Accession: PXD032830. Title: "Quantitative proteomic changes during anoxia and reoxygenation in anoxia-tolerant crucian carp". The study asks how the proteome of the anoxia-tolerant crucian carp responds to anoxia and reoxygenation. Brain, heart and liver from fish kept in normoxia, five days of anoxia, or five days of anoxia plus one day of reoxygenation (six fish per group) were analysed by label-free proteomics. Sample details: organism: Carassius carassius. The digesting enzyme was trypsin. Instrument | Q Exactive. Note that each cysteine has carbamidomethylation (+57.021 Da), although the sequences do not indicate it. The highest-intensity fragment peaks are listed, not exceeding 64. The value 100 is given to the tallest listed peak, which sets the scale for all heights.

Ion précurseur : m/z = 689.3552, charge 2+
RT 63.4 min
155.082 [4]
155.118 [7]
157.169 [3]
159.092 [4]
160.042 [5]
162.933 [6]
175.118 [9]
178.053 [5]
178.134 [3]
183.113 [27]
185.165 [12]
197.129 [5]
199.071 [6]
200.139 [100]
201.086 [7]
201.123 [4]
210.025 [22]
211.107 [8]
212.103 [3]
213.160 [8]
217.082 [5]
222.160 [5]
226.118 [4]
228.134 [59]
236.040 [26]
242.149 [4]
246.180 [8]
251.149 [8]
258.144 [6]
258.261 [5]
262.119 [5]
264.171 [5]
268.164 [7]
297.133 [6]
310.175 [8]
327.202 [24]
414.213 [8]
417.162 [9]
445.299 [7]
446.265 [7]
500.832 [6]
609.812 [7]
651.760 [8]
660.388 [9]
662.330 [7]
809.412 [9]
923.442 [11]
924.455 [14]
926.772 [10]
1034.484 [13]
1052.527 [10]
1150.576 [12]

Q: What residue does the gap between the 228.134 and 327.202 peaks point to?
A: That is a gap of 99.068, so it matches valine (V) (residue mass 99.068).

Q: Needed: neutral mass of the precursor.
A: With 1.00728 as the proton mass, (m/z − 1.00728) × 2 = 1376.696 Da.

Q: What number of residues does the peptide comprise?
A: Number of residues: 12.

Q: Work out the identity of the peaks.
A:
246.180 → y2
446.265 → y4
662.330 → y6
809.412 → y7
923.442 → y8
1150.576 → y10
228.134 → b2
327.202 → b3
1034.484 → y9-NH3
211.107 → b2-NH3
310.175 → b3-NH3
200.139 → a2
185.165 → internal-LV-CO
199.071 → internal-SE-H2O
201.086 → internal-EA
213.160 → internal-LV
217.082 → internal-SE
262.119 → internal-NF
417.162 → internal-SEAE

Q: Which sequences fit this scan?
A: NLVQNFSEAEVK
Confidence in the match: confident
Competing matches: none

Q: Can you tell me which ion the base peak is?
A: That's a2 at m/z 200.139, in other words the first 2 residues (NL), charge 1+, minus CO.

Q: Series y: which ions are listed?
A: y2, y4, y6, y7, y8 and y10.